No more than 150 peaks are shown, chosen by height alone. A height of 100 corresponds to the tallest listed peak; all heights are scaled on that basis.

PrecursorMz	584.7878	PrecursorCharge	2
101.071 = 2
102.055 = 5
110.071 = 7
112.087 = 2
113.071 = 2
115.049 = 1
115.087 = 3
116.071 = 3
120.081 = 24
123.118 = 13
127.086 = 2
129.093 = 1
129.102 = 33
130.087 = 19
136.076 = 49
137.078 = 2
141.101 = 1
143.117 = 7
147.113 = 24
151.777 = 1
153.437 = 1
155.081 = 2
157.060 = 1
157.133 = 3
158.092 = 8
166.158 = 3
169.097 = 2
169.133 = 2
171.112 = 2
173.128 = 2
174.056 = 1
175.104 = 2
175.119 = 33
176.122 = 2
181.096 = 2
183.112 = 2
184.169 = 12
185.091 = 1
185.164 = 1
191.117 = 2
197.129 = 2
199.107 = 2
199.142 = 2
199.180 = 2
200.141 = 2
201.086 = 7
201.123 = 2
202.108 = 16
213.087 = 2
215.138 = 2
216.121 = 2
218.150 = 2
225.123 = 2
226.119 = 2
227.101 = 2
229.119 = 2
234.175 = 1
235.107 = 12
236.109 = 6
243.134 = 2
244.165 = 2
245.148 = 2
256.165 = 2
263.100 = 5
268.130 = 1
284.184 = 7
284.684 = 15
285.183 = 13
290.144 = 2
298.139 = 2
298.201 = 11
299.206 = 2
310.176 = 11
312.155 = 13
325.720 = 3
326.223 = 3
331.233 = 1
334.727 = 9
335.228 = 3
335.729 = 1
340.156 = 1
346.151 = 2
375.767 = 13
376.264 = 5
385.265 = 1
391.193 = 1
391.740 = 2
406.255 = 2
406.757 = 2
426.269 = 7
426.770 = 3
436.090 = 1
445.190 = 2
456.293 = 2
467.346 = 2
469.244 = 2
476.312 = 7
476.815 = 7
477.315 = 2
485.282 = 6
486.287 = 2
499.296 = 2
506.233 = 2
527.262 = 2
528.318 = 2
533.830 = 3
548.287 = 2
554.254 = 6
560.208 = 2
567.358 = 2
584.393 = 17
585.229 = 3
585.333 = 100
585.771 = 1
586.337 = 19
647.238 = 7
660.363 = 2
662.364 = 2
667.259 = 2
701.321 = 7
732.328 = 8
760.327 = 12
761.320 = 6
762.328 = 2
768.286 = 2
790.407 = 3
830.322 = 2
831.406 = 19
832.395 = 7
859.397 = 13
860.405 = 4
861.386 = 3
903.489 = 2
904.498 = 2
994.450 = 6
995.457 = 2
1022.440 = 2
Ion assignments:
immonium R-NH3 112.087
y1-H2O 129.102
y1-NH3 130.087
immonium Y 136.076
immonium Y iso1 137.078
y1 147.113
b1 174.056
y2 310.176
b3 445.190
b4 560.208
b5 647.238
a6 732.328
b6 760.327
a7 831.406
b7 859.397
b7 iso1 860.405
Call: (ac)-MDRDSLVYK
ID confidence: 99%
PTMs: acetylation on the N-terminus
Molecular formula: C50H81N13O17S
Monoisotopic mass: 1167.5594 Da
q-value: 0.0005
Protein match: 14-3-3 domain-containing protein (PTTT1_LOCUS22223, A0A8J9X2B9)
Protein positions: 1-9
Organism: Phaeodactylum tricornutum
Order taken from the database: D2-R3

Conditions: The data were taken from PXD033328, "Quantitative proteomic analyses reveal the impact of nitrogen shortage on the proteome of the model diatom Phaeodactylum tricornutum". Species sampled: Phaeodactylum tricornutum. The study provides a reference proteome of the model diatom Phaeodactylum tricornutum under nitrogen shortage. Cells were grown for 7 days in triplicate flasks in nitrogen-rich (10N10P) or nitrate-free (00N10P) artificial seawater medium, and proteomes were compared by label-free quantitative proteomics. Proteins were digested with trypsin. Spectra were recorded on Q Exactive HF using HCD fragmentation.